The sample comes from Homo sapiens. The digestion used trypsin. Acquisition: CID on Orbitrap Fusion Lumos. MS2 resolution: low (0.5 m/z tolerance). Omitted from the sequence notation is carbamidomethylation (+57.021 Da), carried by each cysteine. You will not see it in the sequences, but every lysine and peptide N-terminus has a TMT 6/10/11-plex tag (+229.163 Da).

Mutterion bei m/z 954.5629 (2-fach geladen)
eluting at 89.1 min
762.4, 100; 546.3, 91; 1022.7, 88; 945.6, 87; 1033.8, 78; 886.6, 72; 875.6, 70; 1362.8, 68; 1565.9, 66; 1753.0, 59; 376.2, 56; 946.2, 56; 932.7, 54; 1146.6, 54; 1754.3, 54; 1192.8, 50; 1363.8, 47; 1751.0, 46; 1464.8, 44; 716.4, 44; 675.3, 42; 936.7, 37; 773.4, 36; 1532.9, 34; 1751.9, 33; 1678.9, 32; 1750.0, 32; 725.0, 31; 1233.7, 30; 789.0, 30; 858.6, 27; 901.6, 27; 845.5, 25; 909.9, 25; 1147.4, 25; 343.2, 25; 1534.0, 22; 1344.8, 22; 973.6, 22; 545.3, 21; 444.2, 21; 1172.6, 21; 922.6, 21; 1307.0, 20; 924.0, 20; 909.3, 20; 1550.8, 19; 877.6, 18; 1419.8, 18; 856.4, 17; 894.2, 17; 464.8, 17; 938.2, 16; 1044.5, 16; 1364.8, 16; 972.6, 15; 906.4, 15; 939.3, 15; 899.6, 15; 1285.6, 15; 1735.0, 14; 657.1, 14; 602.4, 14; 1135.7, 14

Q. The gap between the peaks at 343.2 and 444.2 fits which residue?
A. For a gap of 101.0, the match is threonine (T), with residue mass 101.0.

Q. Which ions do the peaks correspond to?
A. [(376.2, "y1"), (546.3, "y3"), (675.3, "y4"), (762.4, "y5"), (875.6, "y6"), (1022.7, "y7"), (1135.7, "y8"), (1192.8, "y9"), (1363.8, "y11"), (1464.8, "y12"), (1565.9, "y13"), (343.2, "b1"), (444.2, "b2"), (545.3, "b3"), (602.4, "b4"), (716.4, "b5"), (773.4, "b6"), (886.6, "b7"), (1146.6, "b9"), (1233.7, "b10"), (1362.8, "b11"), (1419.8, "b12"), (1532.9, "b13"), (1344.8, "b11-H2O"), (858.6, "a7 or y6-NH3"), (945.6, "parent-H2O++"), (1147.4, "b9 isotope"), (1364.8, "y11 isotope"), (1534.0, "b13 isotope")]

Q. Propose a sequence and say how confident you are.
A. LTTGNGLFLSEGLK
Match probability: 99%
Also possible: none

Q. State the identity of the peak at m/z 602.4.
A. The peak at m/z 602.4 is the ion b4, which here means the first 4 residues (LTTG), charge 1+.